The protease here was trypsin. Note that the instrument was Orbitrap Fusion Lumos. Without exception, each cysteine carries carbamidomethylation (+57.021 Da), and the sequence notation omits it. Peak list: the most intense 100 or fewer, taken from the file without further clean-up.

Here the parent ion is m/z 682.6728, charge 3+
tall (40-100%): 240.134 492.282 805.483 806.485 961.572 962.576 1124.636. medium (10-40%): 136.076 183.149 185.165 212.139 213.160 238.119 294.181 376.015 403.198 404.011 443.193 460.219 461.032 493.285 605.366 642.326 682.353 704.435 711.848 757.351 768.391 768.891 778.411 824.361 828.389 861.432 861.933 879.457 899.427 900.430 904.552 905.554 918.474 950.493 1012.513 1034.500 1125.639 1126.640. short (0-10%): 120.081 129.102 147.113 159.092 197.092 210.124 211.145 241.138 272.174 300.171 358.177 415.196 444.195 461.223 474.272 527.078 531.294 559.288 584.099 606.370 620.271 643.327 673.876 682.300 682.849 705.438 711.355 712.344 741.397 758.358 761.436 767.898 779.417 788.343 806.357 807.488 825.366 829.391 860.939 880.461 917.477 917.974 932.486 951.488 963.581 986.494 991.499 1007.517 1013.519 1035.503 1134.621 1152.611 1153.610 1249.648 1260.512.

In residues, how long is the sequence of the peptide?
Residues: 18.

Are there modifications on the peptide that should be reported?
No, there is none to report.

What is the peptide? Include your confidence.
EPYFTWPLIAADGGYAFK
Chance of being right: 99%
Close rivals: none close

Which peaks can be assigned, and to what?
899.427 = y9, 642.326 = y6, 828.389 = y8, 900.430 = y9+i, 757.351 = y7, 1034.500 = b8, 136.076 = imm. Y, 1012.513 = y10, 824.361 = b6, 294.181 = y2, 1035.503 = b8+i, 806.357 = b6-H2O, 1013.519 = y10+i, 643.327 = y6+i, 825.366 = b6+i, 829.391 = y8+i, 758.358 = y7+i, 147.113 = y1, 620.271 = b5-H2O, 159.092 = imm. W, 120.081 = imm. F, 129.102 = y1-H2O

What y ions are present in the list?
y1, y2, y6, y7, y8, y9 and y10.

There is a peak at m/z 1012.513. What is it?
Peak m/z 1012.513 -> y10: the last 10 residues (IAADGGYAFK), charge 1+.

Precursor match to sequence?
m/z (calc) = 682.6718; error = +1.5 ppm.